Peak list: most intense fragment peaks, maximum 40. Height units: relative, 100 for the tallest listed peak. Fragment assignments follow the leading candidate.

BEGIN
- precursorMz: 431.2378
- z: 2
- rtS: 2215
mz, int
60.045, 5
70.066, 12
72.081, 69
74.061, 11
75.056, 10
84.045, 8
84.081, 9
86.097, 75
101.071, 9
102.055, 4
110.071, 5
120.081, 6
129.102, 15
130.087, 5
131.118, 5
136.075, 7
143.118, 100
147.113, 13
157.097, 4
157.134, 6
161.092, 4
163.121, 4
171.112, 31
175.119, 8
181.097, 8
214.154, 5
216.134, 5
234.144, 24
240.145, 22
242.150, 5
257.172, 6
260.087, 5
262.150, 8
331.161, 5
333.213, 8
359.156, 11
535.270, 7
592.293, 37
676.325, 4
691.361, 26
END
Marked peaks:
147.113	y1 +K
234.144	y2 +S
333.213	y3 +V
535.270	y5 +SD
592.293	y6 +G
691.361	y7 +V
171.112	b2 +GI
129.102	y1-H2O
130.087	y1-NH3
216.134	y2-H2O
143.118	a2
157.097	int VG
260.087	int GSD
359.156	int VGSD
60.045	immonium S
72.081	immonium V
84.081	immonium K-NH3
86.097	immonium L/I
Putative peptide: GIVGSDVSK
Estimated probability: 99%
Competing matches: none
Formula: C36H64N10O14
Cleavages seen: 6 of 8
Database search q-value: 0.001
Source protein: Sodium/potassium-transporting ATPase subunit alpha-1 (Atp1a1, Q8VDN2)
Observed mass: 860.461 Da
Specificity: one end was not made by the enzyme

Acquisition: organism=Mus musculus. Sample details: genotype: wild type. Enzymatic digestion was performed using trypsin. Mass spectrometer: Q Exactive Plus. Fragmentation method: HCD.